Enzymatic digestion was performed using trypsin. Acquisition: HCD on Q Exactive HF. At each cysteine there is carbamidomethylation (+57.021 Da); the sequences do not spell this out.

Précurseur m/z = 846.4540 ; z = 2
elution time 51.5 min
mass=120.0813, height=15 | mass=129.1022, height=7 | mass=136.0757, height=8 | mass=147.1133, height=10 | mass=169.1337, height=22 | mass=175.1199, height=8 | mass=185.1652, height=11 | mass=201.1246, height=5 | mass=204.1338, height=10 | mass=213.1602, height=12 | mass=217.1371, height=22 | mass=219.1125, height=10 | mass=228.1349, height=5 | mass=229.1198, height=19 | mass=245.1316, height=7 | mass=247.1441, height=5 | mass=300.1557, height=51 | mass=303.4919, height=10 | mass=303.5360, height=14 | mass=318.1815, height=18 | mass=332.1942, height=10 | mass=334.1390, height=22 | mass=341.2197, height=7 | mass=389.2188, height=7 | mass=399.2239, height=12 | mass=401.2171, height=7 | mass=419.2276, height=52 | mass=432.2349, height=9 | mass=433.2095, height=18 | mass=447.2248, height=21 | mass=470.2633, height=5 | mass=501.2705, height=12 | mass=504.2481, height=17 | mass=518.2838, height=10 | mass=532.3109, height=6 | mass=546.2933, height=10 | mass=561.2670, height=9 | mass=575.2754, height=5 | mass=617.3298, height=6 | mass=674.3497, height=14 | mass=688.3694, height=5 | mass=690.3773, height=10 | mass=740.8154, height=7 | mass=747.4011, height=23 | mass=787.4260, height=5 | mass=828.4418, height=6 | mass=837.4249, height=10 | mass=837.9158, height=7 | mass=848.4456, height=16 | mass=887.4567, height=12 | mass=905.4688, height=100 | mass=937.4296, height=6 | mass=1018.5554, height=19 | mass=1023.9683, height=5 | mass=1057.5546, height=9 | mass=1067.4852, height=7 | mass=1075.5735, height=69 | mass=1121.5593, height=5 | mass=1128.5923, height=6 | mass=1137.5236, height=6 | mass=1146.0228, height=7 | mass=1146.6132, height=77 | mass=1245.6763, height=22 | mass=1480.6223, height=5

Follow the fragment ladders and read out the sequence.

Precursor at m/z 846.4540 and 2+, hence neutral mass 1690.893 Da.

The y ladder begins at 19.018 (water plus a proton) and is read from the C-terminus:
y1 147.1133: +128.0955 = K
y2 204.1338: +57.0205 = G
y? 332.1942: +128.0604 = maybe Q, or A + G; order not shown
y? 419.2276: +87.0334 = S
y? 532.3109: +113.0833 = L/I
y? 690.3773: +158.0664 = maybe A + S, or G + T; order not shown
y? 747.4011: +57.0238 = G
y? 848.4456: +101.0445 = T
y? 905.4688: +57.0232 = G
y? 1018.5554: +113.0866 = L/I
y? 1075.5735: +57.0181 = G
y? 1146.6132: +71.0397 = A
y? 1245.6763: +99.0631 = V
Spacing between the final y ion and MH+: 446.22 = an open gap

For the b series, read from the N-terminus and start from a proton (1.007):
b2 229.1198: +228.1125 = maybe D + L/I, or E + V, or M + P; order not shown
b3 300.1557: +71.0359 = A
b4 447.2248: +147.0691 = F
b5 546.2933: +99.0685 = V
b6 617.3298: +71.0365 = A
b7 674.3497: +57.0199 = G
b8 787.4260: +113.0763 = L/I

Putting the steps together: {228.1125}AFVAGLGTG{158.0664}LS{128.0604}GK. This is not a full sequence. L = Leu or Ile.

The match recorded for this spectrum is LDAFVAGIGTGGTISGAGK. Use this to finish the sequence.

228.1125 = LD (calculated 228.111)
158.0664 = GT (calculated 158.069)
128.0604 = GA (calculated 128.059)
Its calculated mass is 1690.889 Da, and the precursor gives 1690.893.

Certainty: 0.99
Annotation: 905.47 [y_11]; 1146.61 [y_14]; 1075.57 [y_13]; 419.23 [y_5]; 300.16 [b_3]; 747.40 [y_9]; 1245.68 [y_15]; 334.14 [int DAF]; 447.22 [b_4]; 229.12 [b_2]; 1018.56 [y_12]; 433.21 [int DAFV]; 318.18 [int AFV]; 848.45 [y_10]; 120.08 [immonium F]; 674.35 [b_7]; 887.46 [y_11-H2O]; 501.27 [y_12-NH3²⁺]; 204.13 [y_2]; 332.19 [y_4]; 546.29 [b_5]; 219.11 [int AF]; 690.38 [y_8]; 147.11 [y_1]; 1057.55 [y_13-H2O]; 129.10 [y_1-H2O]; 341.22 [int VAGI]; 389.22 [int AFVA]; 401.22 [y_5-H2O]; 1128.59 [y_14-H2O]; 532.31 [y_6]; 617.33 [b_6]; 688.37 [y_16-NH3²⁺]; 787.43 [b_8]; 228.13 [int VAG]; 201.12 [a_2]; 247.14 [int FV]